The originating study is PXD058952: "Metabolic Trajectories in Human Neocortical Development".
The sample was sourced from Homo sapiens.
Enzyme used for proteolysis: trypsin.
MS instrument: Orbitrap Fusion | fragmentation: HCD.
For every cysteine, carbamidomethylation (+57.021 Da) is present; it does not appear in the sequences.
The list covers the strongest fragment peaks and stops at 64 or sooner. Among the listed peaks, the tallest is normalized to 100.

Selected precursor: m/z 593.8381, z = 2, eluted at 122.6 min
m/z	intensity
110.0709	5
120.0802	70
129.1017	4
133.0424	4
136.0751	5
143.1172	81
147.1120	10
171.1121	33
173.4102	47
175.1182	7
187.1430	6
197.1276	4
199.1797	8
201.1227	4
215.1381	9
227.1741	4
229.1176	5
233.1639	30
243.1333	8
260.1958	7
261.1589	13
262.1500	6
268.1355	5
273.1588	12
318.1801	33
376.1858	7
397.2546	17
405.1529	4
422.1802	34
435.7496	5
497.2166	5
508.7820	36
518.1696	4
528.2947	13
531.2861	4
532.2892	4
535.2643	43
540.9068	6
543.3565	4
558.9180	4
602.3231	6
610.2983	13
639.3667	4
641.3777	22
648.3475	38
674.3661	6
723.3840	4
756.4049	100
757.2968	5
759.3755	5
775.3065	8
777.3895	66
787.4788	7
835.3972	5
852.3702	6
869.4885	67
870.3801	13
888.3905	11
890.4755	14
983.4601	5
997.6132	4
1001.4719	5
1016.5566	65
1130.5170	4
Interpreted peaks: {"147.1120": "y1 +K", "260.1958": "y2 +L", "397.2546": "y3 +H", "528.2947": "y4 +M", "641.3777": "y5 +L", "756.4049": "y6 +D", "869.4885": "y7 +L", "1016.5566": "y8 +F", "508.7820": "y8 2+", "171.1121": "b2 +GI", "318.1801": "b3 +F", "129.1017": "y1-H2O", "143.1172": "a2", "201.1227": "internal LD-CO", "229.1176": "internal LD", "233.1639": "internal IF-CO", "261.1589": "internal IF", "376.1858": "internal FLD", "497.2166": "internal DLMH", "110.0709": "imm. H", "120.0802": "imm. F"}
Assignment: GIFLDLMHLK (0.99)
Chemical formula: C56H91N13O13S; Monoisotopic mass: 1185.6580 Da; Explained intensity: 57%; Taxon: Homo sapiens; Order not fixed by the main ion series: G1-I2